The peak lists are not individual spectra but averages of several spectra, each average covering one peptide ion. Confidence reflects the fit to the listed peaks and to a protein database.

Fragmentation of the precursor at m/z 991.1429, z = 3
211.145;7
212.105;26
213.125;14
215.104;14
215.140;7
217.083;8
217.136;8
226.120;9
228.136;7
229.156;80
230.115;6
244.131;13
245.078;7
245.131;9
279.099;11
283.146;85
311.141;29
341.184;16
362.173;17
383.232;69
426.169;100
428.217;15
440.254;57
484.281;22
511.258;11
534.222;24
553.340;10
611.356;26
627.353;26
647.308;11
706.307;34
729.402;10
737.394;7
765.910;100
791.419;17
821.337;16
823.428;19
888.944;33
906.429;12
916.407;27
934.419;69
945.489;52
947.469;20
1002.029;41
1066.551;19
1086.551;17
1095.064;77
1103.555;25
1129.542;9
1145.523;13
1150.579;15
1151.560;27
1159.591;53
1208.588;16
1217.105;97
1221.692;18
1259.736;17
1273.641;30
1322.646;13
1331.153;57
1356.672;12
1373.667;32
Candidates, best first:
- FYDIDEGEILMDGHDLREYTLASLR	high, 99%
PTMs: none | Explained intensity: 55% | Bond coverage: 13 of 24 | From protein: ATP-dependent lipid A-core flippase (msbA, P60752) | Position in protein: 392-416 | Taxon: Escherichia coli
Peak labels: 215.140 [int. TL], 217.083 [int. DE-CO], 217.136 [int. LM-CO], 245.078 [int. DE], 245.131 [int. LM], 279.099 [int. YD], 283.146 [a2], 311.141 [b2], 426.169 [b3], 611.356 [y10 2+], 737.394 [y12 2+], 765.910 [y13 2+], 823.428 [y14 2+], 888.944 [y15 2+], 945.489 [y16 2+], 1002.029 [y17 2+], 1066.551 [y18 2+], 1086.551 [y19-NH3 2+], 1095.064 [y19 2+], 1150.579 [y20-H2O 2+], 1159.591 [y20 2+], 1208.588 [y21-NH3 2+], 1217.105 [y21 2+], 1221.692 [y10], 1273.641 [y22 2+], 1322.646 [y23-NH3 2+], 1331.153 [y23 2+]

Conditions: Sample source (organism): Escherichia coli. Fragmentation | HCD.